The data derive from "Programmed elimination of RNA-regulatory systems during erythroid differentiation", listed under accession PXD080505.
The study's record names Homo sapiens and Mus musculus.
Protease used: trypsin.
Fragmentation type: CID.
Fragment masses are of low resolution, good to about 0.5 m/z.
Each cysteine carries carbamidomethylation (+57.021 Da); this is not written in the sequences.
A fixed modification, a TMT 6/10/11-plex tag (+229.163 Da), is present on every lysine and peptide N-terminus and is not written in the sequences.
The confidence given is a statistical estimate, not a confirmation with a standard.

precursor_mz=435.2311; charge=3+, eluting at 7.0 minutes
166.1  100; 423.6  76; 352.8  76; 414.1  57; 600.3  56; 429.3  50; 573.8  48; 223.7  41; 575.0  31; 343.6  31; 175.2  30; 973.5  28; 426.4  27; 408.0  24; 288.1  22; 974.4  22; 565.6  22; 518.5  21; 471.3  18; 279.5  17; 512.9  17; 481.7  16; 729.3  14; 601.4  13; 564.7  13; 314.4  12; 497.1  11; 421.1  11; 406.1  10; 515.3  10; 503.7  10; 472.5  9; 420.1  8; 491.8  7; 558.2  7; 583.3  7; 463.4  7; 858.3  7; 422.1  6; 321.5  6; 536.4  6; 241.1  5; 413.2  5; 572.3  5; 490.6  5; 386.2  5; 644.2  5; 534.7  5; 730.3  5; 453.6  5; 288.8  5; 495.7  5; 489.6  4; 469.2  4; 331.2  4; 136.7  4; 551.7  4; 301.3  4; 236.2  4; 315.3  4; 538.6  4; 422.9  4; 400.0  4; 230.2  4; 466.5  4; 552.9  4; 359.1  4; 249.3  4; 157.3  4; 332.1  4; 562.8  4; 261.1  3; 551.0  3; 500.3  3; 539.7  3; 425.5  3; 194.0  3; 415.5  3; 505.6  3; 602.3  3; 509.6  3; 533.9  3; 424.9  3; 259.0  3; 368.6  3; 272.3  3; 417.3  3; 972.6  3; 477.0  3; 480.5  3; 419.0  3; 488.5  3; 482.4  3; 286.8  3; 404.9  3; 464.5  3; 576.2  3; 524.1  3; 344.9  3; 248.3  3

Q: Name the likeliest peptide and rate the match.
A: LQEEEDRR (confident)

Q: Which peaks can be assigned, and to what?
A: 166.1 y2^2, 352.8 y5^2, 600.3 b3, 429.3 prec-H2O^3, 223.7 y3^2, 343.6 y5-H2O^2, 175.2 y1, 973.5 b6, 288.1 y4^2, 974.4 b6 13C, 565.6 b7^2, 471.3 b2, 481.7 y7^2, 729.3 b4, 601.4 b3 13C, 583.3 b3-NH3, 572.3 a3, 730.3 b4 13C, 331.2 y2, 417.3 y6^2

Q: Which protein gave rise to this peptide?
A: Ubiquitin carboxyl-terminal hydrolase MINDY-2 (MINDY2, Q8NBR6, Homo sapiens), residues 549 to 556 (shared; other genes: 1).